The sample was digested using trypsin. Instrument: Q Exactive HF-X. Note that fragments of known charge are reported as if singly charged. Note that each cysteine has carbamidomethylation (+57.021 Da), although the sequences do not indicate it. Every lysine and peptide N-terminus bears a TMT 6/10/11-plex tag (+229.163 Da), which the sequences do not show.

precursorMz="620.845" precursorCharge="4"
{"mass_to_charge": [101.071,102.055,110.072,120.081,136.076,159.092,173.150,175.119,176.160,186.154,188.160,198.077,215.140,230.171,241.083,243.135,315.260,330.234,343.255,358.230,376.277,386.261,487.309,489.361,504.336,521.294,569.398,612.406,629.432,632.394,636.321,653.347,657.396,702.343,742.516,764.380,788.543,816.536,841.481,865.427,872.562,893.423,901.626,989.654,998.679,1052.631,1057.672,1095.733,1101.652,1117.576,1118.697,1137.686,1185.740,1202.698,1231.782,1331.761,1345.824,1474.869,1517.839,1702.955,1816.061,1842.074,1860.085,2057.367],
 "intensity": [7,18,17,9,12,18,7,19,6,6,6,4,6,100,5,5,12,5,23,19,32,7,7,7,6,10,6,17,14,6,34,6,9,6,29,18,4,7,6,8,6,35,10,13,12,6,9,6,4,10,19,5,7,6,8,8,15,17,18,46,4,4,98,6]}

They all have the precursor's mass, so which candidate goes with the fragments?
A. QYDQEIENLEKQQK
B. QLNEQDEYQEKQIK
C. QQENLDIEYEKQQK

A fits best.

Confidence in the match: firm
What each peak is: 101.071 imm(Q) | 102.055 imm(E) | 136.076 imm(Y) | 230.171 cleaved tag | 330.234 a1 | 358.230 b1 | 376.277 y1 | 487.309 y2-NH3 | 504.336 y2 | 521.294 b2 | 632.394 y3 | 636.321 b3 | 764.380 b4 | 865.427 a5 | 893.423 b5 | 989.654 y4 | 1118.697 y5 | 1231.782 y6 | 1345.824 y7 | 1474.869 y8